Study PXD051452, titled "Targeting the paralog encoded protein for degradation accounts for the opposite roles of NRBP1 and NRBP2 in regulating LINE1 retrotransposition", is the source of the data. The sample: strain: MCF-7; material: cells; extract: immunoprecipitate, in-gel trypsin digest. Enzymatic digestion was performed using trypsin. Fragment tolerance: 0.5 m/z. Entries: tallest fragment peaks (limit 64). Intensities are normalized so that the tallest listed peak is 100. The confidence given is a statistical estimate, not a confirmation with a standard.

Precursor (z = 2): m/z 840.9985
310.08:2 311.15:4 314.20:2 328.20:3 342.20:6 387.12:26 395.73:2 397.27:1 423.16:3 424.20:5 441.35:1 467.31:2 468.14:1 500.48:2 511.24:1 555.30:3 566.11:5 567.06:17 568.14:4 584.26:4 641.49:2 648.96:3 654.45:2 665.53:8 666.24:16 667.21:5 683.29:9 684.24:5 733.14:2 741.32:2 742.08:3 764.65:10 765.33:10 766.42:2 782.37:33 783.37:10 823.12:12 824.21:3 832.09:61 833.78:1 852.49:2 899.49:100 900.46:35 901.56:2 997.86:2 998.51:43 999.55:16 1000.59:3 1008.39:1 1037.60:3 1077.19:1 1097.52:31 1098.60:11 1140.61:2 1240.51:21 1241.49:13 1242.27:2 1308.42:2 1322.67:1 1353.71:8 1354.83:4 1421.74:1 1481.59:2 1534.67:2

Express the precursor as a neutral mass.
1679.982 Da, calculated as (m/z − 1.00728) × 2.

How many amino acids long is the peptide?
16 residues.

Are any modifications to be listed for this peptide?
The answer is yes: methylation on E5.

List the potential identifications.
- QAQIE[Methyl]VVPSASALIIK (90%)

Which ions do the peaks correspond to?
899.49 [y9], 998.51 [y10], 1097.52 [y11], 1240.51 [y12], 1353.71 [y13], 741.32 [y14(2+)], 328.20 [b3], 584.26 [b5], 683.29 [b6], 782.37 [b7], 1037.60 [b10], 1421.74 [b14], 1534.67 [b15], 310.08 [b3-H2O], 311.15 [b3-NH3], 423.16 [b4-H2O], 424.20 [b4-NH3], 566.11 [b5-H2O], 567.06 [b5-NH3], 666.24 [b6-NH3], 765.33 [b7-NH3], 832.09 [prec-H2O(2+)], 568.14 [b5-NH3+i], 667.21 [b6-NH3+i], 766.42 [b7-NH3+i], 783.37 [b7+i], 900.46 [y9+i], 999.55 [y10+i], 1098.60 [y11+i], 1241.49 [y12+i], 1354.83 [y13+i]

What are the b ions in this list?
b3, b5, b6, b7, b10, b14 and b15.

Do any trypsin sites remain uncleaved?
It has none.